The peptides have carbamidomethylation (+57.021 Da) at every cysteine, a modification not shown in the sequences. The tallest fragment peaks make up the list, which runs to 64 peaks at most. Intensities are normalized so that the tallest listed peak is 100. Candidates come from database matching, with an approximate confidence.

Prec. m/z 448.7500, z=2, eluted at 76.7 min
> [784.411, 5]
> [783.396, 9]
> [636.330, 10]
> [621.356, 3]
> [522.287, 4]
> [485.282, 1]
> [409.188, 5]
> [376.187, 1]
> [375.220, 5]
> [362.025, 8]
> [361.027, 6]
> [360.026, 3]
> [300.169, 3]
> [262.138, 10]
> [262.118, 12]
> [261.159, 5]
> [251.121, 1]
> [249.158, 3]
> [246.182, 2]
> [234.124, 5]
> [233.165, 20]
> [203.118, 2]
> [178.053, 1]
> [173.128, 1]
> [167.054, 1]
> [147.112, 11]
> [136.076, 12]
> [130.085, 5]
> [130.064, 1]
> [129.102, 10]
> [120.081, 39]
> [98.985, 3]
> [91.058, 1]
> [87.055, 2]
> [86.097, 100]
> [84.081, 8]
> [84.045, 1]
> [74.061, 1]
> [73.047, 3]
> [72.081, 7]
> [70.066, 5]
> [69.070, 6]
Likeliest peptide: IFNFLDK
Est. probability: 0.90
Other contenders: -
Elemental formula: C44H65N9O11
Precursor error: +5.7 ppm
Explained intensity: 75%
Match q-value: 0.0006
Protein: Deadenylation-dependent mRNA-decapping factor PAT1 (PAT1, P25644)
Species: Saccharomyces cerevisiae
Residues whose order the peaks leave open: none
Interpreted peaks: {"y1": 147.11, "y2": 262.14, "y3": 375.22, "y4": 522.29, "y5": 636.33, "y6": 783.40, "b2": 261.16, "y1-H2O": 129.10, "y1-NH3": 130.09, "a2": 233.17, "int. FN-CO": 234.12, "int. FN": 262.12, "int. FLD": 376.19, "Imm-K-NH3": 84.08, "Imm-L/I": 86.10, "Imm-N": 87.06, "Imm-F": 120.08}

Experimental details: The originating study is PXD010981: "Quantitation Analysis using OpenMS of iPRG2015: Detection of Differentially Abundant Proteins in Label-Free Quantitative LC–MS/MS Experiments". Species sampled: Saccharomyces cerevisiae. The sample: strain: S288c (ATCC 204508); material: tryptic digest of whole cells with spiked-in protein digests; spike-in mixture: sample 1. The digestion used trypsin. The mass spectrometer used was Q Exactive, with HCD as the fragmentation method.